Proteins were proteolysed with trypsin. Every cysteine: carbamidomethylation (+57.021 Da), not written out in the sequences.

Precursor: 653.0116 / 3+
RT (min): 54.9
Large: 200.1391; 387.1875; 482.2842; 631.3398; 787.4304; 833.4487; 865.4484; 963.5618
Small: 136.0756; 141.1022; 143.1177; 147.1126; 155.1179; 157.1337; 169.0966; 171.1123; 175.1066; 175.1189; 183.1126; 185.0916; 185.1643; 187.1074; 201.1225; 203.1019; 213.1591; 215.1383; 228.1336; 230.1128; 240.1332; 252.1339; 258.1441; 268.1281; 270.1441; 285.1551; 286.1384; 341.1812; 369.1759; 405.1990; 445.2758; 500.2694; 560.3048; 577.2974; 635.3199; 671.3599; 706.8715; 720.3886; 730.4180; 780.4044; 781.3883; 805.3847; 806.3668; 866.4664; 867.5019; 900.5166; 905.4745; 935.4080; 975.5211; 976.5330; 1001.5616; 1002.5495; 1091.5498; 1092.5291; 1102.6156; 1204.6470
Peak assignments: 175.1189 y1, 200.1391 a2, 228.1336 b2, 268.1281 b3-NH3, 285.1551 b3, 577.2974 y16 3+, 671.3599 y12 2+, 706.8715 y13 2+, 720.3886 y6, 780.4044 y14 2+, 833.4487 y16-CH4SO 2+, 865.4484 y16 2+, 866.4664 b8, 976.5330 y9, 1091.5498 y10, 1092.5291 b11-NH3, 1204.6470 y11
Top hit: NIGIM[+15.9949]AHIDAGKTTLTER
Posterior probability: 0.99
Modified residues: oxidation on M5
Molecular formula: C82H141N25O28S
Precursor mass error: +1.6 ppm
Share of listed intensity explained: 28%
Bond coverage: 10 of 17
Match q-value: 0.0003
Residues the ladder does not order: N1-I2, A10-K12, T13-E17